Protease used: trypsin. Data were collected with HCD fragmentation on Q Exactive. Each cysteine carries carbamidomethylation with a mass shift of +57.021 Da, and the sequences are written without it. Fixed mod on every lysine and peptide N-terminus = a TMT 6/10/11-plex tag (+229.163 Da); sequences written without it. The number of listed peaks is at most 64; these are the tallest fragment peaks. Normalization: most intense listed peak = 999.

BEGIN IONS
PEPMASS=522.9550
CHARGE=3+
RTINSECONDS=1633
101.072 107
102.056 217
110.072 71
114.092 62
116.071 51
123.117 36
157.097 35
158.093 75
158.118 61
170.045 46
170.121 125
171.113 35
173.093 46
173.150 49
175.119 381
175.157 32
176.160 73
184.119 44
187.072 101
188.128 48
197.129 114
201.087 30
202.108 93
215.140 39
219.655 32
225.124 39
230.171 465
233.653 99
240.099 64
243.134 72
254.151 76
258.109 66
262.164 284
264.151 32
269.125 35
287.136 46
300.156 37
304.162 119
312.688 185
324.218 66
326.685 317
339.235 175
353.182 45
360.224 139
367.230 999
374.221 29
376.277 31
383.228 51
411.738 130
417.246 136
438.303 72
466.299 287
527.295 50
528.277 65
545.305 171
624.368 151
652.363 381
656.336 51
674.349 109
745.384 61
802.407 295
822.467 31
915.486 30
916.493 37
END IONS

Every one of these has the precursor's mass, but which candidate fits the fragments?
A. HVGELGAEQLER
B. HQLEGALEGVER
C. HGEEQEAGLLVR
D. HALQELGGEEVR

Selected: A, HVGELGAEQLER. Matching b and y ions: 18 for A, 4 for B, 3 for C and 3 for D.

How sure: very high, 99%
Ion assignments:
101.072 imm. Q
102.056 imm. E
110.072 imm. H
157.097 int VG
158.093 y1-17
171.113 int LG
173.093 int AE-28
175.119 y1
184.119 b1^2+
187.072 int GE
201.087 int AE
215.140 int EL-28
225.124 int EL-18
230.171 tag ion
233.653 b2^2+
240.099 int EQ-18
243.134 int EL
258.109 int EQ
262.164 b3^2+
264.151 y4-18^2+
287.136 y2-17
300.156 int GEL
304.162 y2
326.685 b4^2+
339.235 a1
367.230 b1
374.221 b5-18^2+
383.228 b5^2+
411.738 b6^2+
417.246 y3
438.303 a2
466.299 b2
527.295 y4-18
528.277 y4-17
545.305 y4
624.368 a4
652.363 b4
656.336 y5-18
674.349 y5
745.384 y6
802.407 y7
822.467 b6
915.486 y8